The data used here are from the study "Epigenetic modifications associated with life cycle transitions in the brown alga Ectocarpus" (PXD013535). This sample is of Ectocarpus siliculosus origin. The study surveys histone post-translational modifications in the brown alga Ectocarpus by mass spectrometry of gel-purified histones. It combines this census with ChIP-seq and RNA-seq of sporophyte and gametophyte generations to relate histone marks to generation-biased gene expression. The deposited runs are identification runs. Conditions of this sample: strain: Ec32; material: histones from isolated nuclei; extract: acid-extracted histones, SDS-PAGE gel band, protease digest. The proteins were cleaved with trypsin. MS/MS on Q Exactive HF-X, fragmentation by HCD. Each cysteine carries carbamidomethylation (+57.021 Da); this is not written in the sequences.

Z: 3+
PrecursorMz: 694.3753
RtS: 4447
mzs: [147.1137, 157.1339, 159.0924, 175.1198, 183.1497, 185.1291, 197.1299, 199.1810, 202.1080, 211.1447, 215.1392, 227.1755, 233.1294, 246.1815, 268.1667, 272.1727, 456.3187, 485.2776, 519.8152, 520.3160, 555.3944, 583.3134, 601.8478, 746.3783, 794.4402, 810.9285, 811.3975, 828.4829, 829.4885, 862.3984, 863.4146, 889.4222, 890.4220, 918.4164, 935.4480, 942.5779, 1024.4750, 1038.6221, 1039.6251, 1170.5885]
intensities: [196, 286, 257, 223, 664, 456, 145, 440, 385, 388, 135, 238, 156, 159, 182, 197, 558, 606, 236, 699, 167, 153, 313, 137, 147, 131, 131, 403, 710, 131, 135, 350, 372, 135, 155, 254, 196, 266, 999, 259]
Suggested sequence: LLEWLQKPVASAMEPPGSK (toss-up)
Interpreted peaks: y1 +K at 147.1137 | y5 at 485.2776 | y12 at 1170.5885 | b2 +LL at 227.1755 | a2 at 199.1810 | immonium W at 159.0924